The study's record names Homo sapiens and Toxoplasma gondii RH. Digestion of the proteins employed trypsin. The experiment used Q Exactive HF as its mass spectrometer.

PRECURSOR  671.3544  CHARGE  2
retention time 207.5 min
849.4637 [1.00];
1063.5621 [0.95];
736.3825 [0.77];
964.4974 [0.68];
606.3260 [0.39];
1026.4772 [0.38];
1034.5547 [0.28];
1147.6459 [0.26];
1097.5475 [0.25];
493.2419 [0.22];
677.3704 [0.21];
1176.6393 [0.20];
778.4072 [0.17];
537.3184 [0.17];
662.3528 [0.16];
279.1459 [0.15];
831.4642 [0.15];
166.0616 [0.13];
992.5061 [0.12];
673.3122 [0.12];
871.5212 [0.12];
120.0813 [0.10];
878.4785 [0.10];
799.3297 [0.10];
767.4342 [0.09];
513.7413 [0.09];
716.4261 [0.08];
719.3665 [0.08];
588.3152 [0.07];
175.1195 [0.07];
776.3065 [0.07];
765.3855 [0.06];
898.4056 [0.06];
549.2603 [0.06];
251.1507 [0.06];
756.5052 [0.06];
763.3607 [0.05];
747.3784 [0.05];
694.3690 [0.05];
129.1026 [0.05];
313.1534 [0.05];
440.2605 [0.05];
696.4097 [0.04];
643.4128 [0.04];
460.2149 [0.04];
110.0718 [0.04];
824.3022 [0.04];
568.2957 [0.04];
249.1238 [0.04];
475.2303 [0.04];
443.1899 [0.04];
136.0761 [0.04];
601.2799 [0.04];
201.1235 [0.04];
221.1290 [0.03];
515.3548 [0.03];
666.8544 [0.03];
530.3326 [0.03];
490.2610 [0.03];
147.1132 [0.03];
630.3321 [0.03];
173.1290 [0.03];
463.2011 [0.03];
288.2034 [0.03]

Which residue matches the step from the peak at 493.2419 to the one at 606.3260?
The distance between the peaks is 113.0841, which fits the residue mass of leucine or isoleucine (L/I), 113.0841.

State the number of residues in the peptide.
A total of 11 residues.

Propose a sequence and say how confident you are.
(+27.99)-HIVDIPSFMVR
Estimated probability: 0.90
Lower-ranked matches: nothing close

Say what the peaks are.
849.4637 [y7], 1063.5621 [y9], 736.3825 [y6], 964.4974 [y8], 606.3260 [b5], 493.2419 [b4], 1176.6393 [y10], 662.3528 [precursor-H2O(2+)], 279.1459 [b2], 831.4642 [y7-H2O], 166.0616 [b1], 120.0813 [immonium F], 588.3152 [b5-H2O], 175.1195 [y1], 251.1507 [a2], 110.0718 [immonium H], 475.2303 [b4-H2O], 463.2011 [int. PSFM]

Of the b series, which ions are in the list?
b1, b2, b4 and b5.

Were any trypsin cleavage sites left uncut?
It has none.

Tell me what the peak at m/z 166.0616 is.
Assignment for m/z 166.0616: b1, i.e. the first residue (H), charge 1+.